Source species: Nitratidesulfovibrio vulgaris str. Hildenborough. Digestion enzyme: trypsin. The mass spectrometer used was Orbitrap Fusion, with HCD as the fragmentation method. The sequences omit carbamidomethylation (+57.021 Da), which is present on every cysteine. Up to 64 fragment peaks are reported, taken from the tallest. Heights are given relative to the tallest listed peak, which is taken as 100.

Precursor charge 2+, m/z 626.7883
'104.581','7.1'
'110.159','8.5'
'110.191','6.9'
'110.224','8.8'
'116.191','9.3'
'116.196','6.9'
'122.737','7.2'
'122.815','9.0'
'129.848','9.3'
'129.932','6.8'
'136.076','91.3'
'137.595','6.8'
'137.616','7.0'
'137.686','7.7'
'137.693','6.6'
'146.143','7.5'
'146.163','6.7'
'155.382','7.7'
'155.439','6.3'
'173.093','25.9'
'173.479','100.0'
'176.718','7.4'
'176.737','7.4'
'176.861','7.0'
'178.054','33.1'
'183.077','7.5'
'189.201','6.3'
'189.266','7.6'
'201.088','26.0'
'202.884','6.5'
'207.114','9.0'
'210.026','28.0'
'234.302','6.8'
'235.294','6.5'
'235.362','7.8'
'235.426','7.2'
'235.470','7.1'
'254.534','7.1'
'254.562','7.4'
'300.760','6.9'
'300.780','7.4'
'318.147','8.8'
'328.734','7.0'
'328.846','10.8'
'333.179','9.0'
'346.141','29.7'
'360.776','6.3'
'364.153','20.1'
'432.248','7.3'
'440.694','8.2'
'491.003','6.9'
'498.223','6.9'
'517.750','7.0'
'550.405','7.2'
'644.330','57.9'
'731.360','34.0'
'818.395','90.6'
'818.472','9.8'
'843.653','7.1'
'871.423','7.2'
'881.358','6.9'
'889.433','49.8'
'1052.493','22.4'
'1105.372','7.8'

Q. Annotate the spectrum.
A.
ion	m/z
y3	333.179
y4	432.248
y6	644.330
y7	731.360
y8	818.395
y9	889.433
y10	1052.493
b2	201.088
b3	364.153
y9-H2O	871.423
y10-H2O++	517.750
b2-H2O	183.077
b3-H2O	346.141
a2	173.093
internal PDVAD	498.223
Imm-Y	136.076

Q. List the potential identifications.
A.
1. EAYASSPDVADK (almost certain, 99%)

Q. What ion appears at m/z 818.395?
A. m/z 818.395 is due to y8, that is, the last 8 residues (SSPDVADK), charge 1+.

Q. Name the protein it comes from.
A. Transcription antitermination protein NusB (nusB, Q72CT6), residues 36 to 47.

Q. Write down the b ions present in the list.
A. b2 and b3.

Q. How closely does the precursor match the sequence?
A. Referenced to the computed m/z of 626.7882, the error is +0.1 ppm.